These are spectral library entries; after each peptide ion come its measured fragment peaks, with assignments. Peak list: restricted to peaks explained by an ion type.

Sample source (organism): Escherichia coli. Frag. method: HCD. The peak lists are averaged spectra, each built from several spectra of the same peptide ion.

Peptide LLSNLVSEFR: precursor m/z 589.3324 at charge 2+
Mz:951.4889 y:100 ion:y8
Mz:864.4570 y:19 ion:y7
Mz:750.4126 y:20 ion:y6
Mz:637.3314 y:55 ion:y5
Mz:538.2619 y:40 ion:y4
Mz:322.1873 y:20 ion:y2
Mz:296.1968 y:14 ion:b3-H2O
Mz:227.1754 y:28 ion:b2
Mz:199.1805 y:72 ion:a2
Mz:175.1188 y:19 ion:y1
Certainty: very strong, 99%

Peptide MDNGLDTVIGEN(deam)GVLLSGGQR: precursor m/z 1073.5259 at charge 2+
Mz:1615.8257 y:18 ion:y16
Mz:1500.8112 y:14 ion:y15
Mz:1399.7570 y:15 ion:y14
Mz:1300.6881 y:75 ion:y13
Mz:1187.6031 y:100 ion:y12
Mz:1169.5918 y:6 ion:y12-H2O
Mz:1130.5817 y:14 ion:y11
Mz:1001.5371 y:41 ion:y10
Mz:886.5122 y:65 ion:y9
Mz:846.3625 y:10 ion:b8
Mz:829.3479 y:7 ion:b8-NH3
Mz:828.3569 y:11 ion:b8-H2O
Mz:747.2992 y:6 ion:b7
Mz:730.4211 y:18 ion:y7
Mz:729.2862 y:7 ion:b7-H2O
Mz:646.2483 y:9 ion:b6
Mz:617.3393 y:16 ion:y6
Mz:531.2236 y:6 ion:b5
Mz:504.2524 y:31 ion:y5
Mz:503.2249 y:8 ion:a5
Mz:418.1388 y:9 ion:b4
Mz:417.2214 y:13 ion:y4
Mz:360.1973 y:5 ion:y3
Mz:287.0987 y:5 ion:internal-DNG
Mz:285.1556 y:7 ion:internal-NGL
Mz:175.1191 y:17 ion:y1
Certainty: very strong, 99%